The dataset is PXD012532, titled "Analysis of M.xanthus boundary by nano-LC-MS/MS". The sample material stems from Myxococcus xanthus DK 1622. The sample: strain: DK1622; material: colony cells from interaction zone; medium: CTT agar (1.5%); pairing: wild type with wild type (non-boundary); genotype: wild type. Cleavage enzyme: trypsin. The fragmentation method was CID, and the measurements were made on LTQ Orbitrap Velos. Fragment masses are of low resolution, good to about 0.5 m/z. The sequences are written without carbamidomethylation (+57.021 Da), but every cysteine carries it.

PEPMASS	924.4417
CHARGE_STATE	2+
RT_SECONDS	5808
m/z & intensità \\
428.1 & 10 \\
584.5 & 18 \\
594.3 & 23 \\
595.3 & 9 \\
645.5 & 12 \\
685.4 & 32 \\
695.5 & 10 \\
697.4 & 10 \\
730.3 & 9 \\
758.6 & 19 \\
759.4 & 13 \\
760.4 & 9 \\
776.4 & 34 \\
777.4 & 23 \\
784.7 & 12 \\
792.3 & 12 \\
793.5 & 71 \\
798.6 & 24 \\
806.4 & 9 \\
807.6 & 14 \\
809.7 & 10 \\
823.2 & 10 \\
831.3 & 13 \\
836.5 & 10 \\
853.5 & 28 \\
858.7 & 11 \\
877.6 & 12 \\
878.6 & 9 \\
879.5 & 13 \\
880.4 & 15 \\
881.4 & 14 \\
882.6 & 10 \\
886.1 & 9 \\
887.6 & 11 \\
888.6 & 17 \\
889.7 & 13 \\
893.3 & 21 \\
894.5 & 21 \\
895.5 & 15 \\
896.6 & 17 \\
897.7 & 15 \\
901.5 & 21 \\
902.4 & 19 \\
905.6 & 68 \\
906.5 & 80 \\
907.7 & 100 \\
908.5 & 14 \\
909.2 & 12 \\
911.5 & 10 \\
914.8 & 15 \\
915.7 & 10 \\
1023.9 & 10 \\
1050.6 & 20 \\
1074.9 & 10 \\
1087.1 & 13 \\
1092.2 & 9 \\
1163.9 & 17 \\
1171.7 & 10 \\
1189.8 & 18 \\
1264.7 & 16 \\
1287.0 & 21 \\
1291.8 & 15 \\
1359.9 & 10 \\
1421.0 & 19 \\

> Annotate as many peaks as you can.
mz,ion
428.1,y5
584.5,y7 +GV
685.4,y8 +T
798.6,y9 +I
911.5,y10 +L
1074.9,y11 +Y
1189.8,y12 +D
1359.9,y14 +GL
793.5,y16²⁺ +PE
1050.6,b9
1163.9,b10 +I
1264.7,b11 +T
1421.0,b13 +GV
1171.7,y12-H2O

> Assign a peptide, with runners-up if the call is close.
DFPEGLDYLITGVGTGGH (prob. 0.99)

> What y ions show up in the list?
y5, y7, y8, y9, y10, y11, y12, y14 and y16.

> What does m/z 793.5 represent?
m/z 793.5 is labelled y16²⁺, which refers to the last 16 residues (PEGLDYLITGVGTGGH), charge 2+.